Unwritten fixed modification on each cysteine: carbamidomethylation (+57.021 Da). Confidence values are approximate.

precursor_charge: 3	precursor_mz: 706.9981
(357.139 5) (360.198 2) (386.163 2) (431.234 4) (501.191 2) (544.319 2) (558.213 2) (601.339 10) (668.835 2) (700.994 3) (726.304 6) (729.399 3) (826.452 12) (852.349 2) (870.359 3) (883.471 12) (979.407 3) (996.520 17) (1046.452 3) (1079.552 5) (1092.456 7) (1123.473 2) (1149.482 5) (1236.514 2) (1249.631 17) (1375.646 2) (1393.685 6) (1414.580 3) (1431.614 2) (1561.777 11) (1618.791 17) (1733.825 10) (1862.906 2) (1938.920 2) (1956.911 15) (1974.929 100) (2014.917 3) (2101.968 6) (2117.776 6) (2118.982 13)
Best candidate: unassigned

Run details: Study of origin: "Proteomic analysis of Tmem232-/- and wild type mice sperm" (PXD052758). The sample comes from Mus musculus. Recorded for this sample: material: sperm from caudal epididymis; time: 8 weeks old; multiplexed genotypes: Tmem232 knockout and wild type. Proteolysis was carried out with trypsin. MS instrument: timsTOF Pro. Where isotope peaks gave a fragment's charge, it was converted to its singly charged m/z.